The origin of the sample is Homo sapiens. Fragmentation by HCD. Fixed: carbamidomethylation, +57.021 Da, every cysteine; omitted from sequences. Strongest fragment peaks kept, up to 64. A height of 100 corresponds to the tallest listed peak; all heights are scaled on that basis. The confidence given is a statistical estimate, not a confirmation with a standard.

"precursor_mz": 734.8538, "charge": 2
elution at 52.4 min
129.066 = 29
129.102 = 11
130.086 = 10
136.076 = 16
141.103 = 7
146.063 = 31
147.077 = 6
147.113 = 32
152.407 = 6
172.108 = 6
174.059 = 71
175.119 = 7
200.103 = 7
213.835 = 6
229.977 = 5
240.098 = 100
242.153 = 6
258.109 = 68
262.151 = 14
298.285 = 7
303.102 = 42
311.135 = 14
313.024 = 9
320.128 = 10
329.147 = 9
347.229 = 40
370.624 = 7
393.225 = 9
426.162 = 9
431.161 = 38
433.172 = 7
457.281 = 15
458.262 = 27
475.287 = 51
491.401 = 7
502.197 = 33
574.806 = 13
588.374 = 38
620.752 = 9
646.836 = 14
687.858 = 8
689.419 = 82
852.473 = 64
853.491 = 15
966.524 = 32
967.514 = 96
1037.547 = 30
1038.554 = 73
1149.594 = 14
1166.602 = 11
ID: (+43.01)-MEQANYTIQSLK (confidence 0.90)
Mods: carbamylation on the N-terminus; Formula: C62H101N17O22S; Precursor mass error: -6.6 ppm; Explained intensity: 36%; Bonds covered: 7 of 11; Order not shown by the fragments: M1-A4, S10-L11
Peak annotations:
129.102: y1-H2O
130.086: y1-NH3
136.076: Y immonium
147.113: y1
311.135: internal EQA-H2O
329.147: internal EQA
347.229: y3
457.281: y4-H2O
458.262: y4-NH3
475.287: y4
574.806: y10-NH3^2
588.374: y5
689.419: y6
852.473: y7
966.524: y8